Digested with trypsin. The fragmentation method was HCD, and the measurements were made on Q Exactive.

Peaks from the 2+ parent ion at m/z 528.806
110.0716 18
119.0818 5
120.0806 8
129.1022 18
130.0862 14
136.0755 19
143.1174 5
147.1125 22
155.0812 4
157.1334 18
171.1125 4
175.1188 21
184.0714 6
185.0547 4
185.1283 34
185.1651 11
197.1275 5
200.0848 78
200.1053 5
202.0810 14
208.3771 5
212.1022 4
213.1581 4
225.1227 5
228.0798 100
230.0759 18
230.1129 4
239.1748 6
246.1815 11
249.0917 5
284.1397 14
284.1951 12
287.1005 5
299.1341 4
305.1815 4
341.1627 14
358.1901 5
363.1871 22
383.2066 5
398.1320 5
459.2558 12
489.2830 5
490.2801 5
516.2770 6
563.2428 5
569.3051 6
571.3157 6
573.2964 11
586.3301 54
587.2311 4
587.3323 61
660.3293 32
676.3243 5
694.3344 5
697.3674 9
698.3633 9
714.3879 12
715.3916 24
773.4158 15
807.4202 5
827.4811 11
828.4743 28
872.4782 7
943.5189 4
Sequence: IAVISGGPGTGK, probability 0.99
Elemental formula: C46H81N13O15; Theoretical neutral mass: 1055.5975 Da; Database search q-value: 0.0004
Interpreted peaks: 129.10 y1-18, 130.09 y1-17, 147.11 y1, 157.13 a2, 184.07 int(SGG-18), 185.13 b2, 202.08 int(SGG), 212.10 int(GGP), 284.20 b3, 299.13 int(SGGP), 305.18 y3, 459.26 y5, 516.28 y6, 573.30 y7, 660.33 y8, 773.42 y9, 872.48 y10, 943.52 y11